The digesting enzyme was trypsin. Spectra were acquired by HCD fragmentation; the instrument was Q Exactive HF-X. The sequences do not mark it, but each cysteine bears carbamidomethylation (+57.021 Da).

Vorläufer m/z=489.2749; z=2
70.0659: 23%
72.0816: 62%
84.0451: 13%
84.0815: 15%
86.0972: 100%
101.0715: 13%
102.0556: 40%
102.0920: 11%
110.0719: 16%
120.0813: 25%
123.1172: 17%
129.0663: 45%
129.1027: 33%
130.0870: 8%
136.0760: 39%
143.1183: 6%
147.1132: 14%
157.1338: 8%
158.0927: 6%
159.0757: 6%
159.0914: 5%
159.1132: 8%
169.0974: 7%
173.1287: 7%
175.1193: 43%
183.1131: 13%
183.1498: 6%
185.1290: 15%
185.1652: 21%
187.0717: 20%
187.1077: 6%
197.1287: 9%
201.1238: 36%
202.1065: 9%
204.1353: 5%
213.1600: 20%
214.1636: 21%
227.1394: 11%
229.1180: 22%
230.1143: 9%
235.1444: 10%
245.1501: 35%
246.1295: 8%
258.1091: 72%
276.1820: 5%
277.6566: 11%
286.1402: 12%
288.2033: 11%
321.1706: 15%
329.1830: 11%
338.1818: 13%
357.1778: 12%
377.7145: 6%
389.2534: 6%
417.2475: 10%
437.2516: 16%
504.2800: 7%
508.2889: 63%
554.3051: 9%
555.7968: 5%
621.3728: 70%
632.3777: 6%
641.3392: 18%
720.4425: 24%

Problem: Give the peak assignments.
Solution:
y1 +R	175.1193
y2 +Y	338.1818
y3 +V	437.2516
y4 +A	508.2889
y5 +L	621.3728
y6 +V	720.4425
b2 +AG	129.0663
b3 +E	258.1091
b4 +V	357.1778
y1-NH3	158.0927
a2	101.0715
a3	230.1143
a4	329.1830
internal-LA-CO	157.1338
internal-GE-CO	159.0757
internal-LA	185.1290
internal-VL-CO	185.1652
internal-GE	187.0717
internal-EV-CO	201.1238
internal-VL	213.1600
internal-EV	229.1180
internal-GEV	286.1402
V immonium	72.0816
E-H2O immonium	84.0451
L/I immonium	86.0972
E immonium	102.0556
Y immonium	136.0760

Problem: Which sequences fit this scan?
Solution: AGEVLAVYR
Reliability: 99%